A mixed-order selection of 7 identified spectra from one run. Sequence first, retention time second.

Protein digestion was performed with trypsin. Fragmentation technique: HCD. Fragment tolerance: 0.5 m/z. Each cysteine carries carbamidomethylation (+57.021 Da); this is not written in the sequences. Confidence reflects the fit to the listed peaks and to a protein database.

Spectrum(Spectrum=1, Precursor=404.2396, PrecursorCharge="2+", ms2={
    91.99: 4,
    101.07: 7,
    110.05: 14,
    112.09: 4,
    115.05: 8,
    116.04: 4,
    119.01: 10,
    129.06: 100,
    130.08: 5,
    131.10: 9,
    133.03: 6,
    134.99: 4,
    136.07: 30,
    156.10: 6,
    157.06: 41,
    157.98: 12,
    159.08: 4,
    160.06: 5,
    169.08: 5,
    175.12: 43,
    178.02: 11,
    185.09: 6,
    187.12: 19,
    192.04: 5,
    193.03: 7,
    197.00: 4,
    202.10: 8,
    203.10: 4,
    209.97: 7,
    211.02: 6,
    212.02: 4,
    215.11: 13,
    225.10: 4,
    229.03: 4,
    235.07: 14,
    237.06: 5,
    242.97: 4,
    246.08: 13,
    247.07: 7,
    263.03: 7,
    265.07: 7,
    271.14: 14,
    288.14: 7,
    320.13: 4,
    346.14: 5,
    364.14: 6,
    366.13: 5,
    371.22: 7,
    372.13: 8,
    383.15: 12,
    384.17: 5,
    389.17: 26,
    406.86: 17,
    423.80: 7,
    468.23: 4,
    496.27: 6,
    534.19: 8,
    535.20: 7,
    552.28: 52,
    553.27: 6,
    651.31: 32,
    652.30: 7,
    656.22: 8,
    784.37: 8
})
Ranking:
  GVVYTIR (0.99)
Explained peaks:
175.12 → y1+ +R
288.14 → y2+ +I
389.17 → y3+ +T
552.28 → y4+ +Y
651.31 → y5+ +V
157.06 → b2+ +GV
271.14 → y2-NH3+
371.22 → y3-H2O+
372.13 → y3-NH3+
534.19 → y4-H2O+
129.06 → a2+
136.07 → immonium Y
553.27 → y4+ 13C
652.30 → y5+ 13C
Elution time: 34.8 minutes

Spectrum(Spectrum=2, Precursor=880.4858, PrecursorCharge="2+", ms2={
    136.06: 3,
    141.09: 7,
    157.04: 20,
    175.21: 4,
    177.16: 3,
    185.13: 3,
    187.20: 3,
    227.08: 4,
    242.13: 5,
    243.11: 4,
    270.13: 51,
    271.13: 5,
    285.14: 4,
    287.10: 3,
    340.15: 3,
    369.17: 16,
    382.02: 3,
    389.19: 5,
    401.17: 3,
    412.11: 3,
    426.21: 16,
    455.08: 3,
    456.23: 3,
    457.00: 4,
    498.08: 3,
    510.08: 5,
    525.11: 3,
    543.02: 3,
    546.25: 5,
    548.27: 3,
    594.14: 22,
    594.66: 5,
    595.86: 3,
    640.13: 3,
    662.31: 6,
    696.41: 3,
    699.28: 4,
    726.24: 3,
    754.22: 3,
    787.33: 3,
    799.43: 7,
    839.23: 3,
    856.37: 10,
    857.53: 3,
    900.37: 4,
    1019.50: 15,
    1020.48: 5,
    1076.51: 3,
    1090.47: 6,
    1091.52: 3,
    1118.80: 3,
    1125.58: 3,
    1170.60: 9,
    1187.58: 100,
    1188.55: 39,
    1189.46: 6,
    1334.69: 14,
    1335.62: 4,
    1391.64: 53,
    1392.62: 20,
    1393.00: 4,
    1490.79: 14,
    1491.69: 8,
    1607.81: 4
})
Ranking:
  [+43.0058]-LIVGFPAYGHNFILR (0.90)
Explained peaks:
175.21 → y1+ +R
401.17 → y3+ +IL
548.27 → y4+ +F
662.31 → y5+ +N
799.43 → y6+ +H
856.37 → y7+ +G
1019.50 → y8+ +Y
1090.47 → y9+ +A
1187.58 → y10+ +P
594.14 → y10++
1334.69 → y11+ +F
1391.64 → y12+ +G
696.41 → y12++
1490.79 → y13+ +V
157.04 → b1+ +[+43.0058]-L
270.13 → b2+ +I
369.17 → b3+ +V
426.21 → b4+ +G
1170.60 → y10-NH3+
242.13 → a2+
136.06 → immonium Y
857.53 → y7+ 13C
1020.48 → y8+ 13C
1091.52 → y9+ 13C
1188.55 → y10+ 13C
1335.62 → y11+ 13C
1392.62 → y12+ 13C
1491.69 → y13+ 13C
Elution time: 89.0 minutes

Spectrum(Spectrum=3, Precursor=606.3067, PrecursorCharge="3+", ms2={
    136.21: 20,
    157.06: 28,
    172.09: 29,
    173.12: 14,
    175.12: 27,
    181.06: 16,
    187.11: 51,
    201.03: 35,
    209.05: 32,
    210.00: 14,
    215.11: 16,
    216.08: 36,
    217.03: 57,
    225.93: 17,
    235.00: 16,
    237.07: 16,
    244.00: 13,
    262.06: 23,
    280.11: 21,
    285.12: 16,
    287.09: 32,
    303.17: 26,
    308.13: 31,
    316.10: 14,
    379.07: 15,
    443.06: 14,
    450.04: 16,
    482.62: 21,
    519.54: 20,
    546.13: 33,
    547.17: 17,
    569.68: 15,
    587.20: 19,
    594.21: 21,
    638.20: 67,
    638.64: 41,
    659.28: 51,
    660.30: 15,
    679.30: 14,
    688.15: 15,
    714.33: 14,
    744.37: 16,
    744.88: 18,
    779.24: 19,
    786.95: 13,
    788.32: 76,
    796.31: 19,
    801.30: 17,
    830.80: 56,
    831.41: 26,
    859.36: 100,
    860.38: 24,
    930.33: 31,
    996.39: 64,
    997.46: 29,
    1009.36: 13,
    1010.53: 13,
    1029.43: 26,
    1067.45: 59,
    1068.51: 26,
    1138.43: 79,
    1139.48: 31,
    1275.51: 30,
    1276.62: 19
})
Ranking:
  [+43.0058]-ISQAVHAAHAEINEAGR (0.85)
Explained peaks:
175.12 → y1+ +R
303.17 → y3+ +AG
546.13 → y5+ +NE
659.28 → y6+ +I
788.32 → y7+ +E
859.36 → y8+ +A
996.39 → y9+ +H
1067.45 → y10+ +A
1138.43 → y11+ +A
569.68 → y11++
1275.51 → y12+ +H
638.20 → y12++
688.15 → y13++ +V
482.62 → y14+++ +A
830.80 → y16++ +SQ
157.06 → b1+ +[+43.0058]-I
244.00 → b2+ +S
443.06 → b4+ +QA
679.30 → b6+ +VH
1029.43 → b10+
285.12 → y3-H2O+
714.33 → y14-H2O++
216.08 → a2+
660.30 → y6+ 13C
860.38 → y8+ 13C
997.46 → y9+ 13C
1068.51 → y10+ 13C
1139.48 → y11+ 13C
1276.62 → y12+ 13C
Elution time: 53.1 minutes

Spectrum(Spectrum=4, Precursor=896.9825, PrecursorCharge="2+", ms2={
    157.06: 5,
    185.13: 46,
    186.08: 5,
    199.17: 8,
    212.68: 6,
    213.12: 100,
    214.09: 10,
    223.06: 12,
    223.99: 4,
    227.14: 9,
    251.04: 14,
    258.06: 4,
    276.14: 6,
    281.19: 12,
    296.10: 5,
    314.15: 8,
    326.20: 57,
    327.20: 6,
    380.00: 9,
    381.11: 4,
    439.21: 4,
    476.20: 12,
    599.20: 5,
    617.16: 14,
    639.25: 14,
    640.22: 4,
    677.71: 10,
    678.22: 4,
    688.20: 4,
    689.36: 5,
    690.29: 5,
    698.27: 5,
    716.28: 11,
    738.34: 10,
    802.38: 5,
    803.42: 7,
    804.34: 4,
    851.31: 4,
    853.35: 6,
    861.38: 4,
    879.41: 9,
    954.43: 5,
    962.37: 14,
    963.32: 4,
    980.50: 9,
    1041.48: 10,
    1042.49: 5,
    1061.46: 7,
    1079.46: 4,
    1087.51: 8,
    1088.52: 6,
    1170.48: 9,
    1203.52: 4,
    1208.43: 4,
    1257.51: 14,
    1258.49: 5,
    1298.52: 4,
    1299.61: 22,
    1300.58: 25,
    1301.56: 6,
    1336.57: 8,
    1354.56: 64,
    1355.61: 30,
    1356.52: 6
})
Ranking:
  VILLPSESTDVYTVEK (0.99)
Explained peaks:
276.14 → y2+ +EK
476.20 → y4+ +TV
639.25 → y5+ +Y
738.34 → y6+ +V
853.35 → y7+ +D
954.43 → y8+ +T
1041.48 → y9+ +S
1170.48 → y10+ +E
1257.51 → y11+ +S
1354.56 → y12+ +P
677.71 → y12++
213.12 → b2+ +VI
326.20 → b3+ +L
439.21 → b4+ +L
258.06 → y2-H2O+
1336.57 → y12-H2O+
1299.61 → b12-H2O+
1300.58 → b12-NH3+
185.13 → a2+
640.22 → y5+ 13C
1042.49 → y9+ 13C
1258.49 → y11+ 13C
1301.56 → b12-NH3+ 13C
1355.61 → y12+ 13C
Elution time: 61.7 minutes

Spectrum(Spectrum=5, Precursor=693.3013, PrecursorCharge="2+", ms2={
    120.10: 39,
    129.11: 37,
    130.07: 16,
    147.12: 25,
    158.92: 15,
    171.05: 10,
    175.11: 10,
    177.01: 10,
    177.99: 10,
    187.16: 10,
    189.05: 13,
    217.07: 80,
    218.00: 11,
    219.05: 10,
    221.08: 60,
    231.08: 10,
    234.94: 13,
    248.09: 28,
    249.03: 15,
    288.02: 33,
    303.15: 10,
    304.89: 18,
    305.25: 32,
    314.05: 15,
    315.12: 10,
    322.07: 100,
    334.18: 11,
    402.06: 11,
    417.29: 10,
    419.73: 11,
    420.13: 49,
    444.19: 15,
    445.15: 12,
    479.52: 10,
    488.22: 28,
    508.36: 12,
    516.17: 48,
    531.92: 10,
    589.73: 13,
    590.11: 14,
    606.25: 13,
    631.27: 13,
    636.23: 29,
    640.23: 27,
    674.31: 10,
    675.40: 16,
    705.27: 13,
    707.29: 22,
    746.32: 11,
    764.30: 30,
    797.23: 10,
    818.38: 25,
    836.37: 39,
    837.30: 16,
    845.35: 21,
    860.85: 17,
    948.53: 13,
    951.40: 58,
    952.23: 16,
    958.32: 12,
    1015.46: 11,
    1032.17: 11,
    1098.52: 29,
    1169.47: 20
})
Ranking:
  TDAFDEAQADFR (0.99)
Explained peaks:
175.11 → y1+ +R
322.07 → y2+ +F
636.23 → y5+ +QAD
707.29 → y6+ +A
836.37 → y7+ +E
951.40 → y8+ +D
1098.52 → y9+ +F
1169.47 → y10+ +A
217.07 → b2+ +TD
288.02 → b3+ +A
420.13 → y3-NH3+
818.38 → y7-H2O+
189.05 → a2+
120.10 → immonium F
837.30 → y7+ 13C
952.23 → y8+ 13C
Elution time: 47.2 minutes

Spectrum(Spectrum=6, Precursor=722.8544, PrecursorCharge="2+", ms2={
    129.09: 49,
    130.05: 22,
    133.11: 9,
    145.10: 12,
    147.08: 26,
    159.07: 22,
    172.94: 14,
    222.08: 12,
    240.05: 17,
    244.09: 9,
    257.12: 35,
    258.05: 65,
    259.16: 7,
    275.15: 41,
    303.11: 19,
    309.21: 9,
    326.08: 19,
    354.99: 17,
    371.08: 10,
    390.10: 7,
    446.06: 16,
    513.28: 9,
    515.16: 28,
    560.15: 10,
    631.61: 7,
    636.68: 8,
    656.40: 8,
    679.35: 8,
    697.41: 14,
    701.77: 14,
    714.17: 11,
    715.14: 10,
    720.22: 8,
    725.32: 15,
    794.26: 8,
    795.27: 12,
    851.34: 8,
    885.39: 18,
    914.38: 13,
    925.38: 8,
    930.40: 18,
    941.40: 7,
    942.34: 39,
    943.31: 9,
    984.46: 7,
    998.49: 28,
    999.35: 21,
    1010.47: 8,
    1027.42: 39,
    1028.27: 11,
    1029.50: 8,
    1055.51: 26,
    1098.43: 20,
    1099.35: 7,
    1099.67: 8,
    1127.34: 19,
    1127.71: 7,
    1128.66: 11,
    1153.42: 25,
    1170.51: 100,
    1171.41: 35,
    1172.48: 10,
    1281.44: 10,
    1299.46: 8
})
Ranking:
  [+43.0058]-EWRPICGIDQK (0.90)
Explained peaks:
147.08 → y1+ +K
275.15 → y2+ +Q
390.10 → y3+ +D
560.15 → y5+ +GI
720.22 → y6+ +C
930.40 → y8+ +PI
636.68 → y10++ +WR
172.94 → b1+ +[+43.0058]-E
515.16 → b3+ +WR
725.32 → b5+ +PI
885.39 → b6+ +C
942.34 → b7+ +G
1055.51 → b8+ +I
1170.51 → b9+ +D
129.09 → y1-H2O+
257.12 → y2-H2O+
925.38 → b7-NH3+
1153.42 → b9-NH3+
145.10 → a1+
914.38 → a7+
159.07 → immonium W
943.31 → b7+ 13C
1171.41 → b9+ 13C
Elution time: 50.0 minutes

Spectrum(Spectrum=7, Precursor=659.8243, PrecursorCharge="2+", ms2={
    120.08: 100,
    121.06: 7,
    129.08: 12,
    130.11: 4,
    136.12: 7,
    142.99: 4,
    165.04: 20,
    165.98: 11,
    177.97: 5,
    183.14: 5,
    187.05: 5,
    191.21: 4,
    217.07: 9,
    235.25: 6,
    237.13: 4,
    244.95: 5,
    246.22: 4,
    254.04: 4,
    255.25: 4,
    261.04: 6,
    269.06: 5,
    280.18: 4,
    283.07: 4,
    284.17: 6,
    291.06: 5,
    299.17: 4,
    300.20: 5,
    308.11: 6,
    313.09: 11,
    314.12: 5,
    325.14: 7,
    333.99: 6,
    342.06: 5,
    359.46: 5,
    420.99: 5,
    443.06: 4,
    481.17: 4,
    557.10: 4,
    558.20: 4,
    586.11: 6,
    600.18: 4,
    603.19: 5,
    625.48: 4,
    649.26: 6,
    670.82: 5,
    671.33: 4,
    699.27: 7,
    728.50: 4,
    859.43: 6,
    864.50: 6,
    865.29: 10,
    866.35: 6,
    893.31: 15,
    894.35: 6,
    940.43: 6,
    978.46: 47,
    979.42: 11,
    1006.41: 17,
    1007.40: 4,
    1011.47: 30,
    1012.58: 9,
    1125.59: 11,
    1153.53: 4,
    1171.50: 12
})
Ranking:
  FCANRPFLFF (0.99)
Explained peaks:
165.98 → y1+ +F
313.09 → y2+ +F
940.43 → y7+
1011.47 → y8+ +A
1171.50 → y9+ +C
308.11 → b2+ +FC
649.26 → b5+ +ANR
893.31 → b7+ +PF
1006.41 → b8+ +L
1153.53 → b9+ +F
280.18 → a2+
865.29 → a7+
978.46 → a8+
1125.59 → a9+
894.35 → b7+ 13C
1007.40 → b8+ 13C
1012.58 → y8+ 13C
Elution time: 82.7 minutes